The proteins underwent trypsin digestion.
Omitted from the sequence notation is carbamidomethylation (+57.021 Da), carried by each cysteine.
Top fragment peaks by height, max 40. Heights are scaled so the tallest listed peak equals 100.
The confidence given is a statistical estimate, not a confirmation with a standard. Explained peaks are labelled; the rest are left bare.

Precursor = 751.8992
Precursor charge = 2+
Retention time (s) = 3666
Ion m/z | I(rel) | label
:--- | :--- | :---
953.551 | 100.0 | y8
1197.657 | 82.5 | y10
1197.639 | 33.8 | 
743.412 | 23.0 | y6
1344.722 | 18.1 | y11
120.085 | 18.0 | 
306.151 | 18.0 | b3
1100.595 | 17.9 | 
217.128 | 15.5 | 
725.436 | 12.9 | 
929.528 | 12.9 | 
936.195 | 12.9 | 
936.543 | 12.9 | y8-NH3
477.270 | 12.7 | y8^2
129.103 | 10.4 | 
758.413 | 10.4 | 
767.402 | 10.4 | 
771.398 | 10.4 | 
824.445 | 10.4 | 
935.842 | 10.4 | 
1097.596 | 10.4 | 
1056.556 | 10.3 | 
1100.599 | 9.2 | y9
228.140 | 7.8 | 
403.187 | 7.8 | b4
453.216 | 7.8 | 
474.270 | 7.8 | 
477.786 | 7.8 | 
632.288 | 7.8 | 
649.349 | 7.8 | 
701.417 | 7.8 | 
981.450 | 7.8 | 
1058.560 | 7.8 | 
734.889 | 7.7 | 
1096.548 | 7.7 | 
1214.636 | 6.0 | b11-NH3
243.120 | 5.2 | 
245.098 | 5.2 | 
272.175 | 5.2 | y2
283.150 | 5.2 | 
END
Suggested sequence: SAFPFPITLQEPR
Certainty: 0.99
PTMs: none; Molecular formula: C71H107N17O19; Monoisotopic mass: 1501.7929 Da; Precursor error: -6.0 ppm; Share of listed intensity explained: 49%; Bonds covered: 6 of 12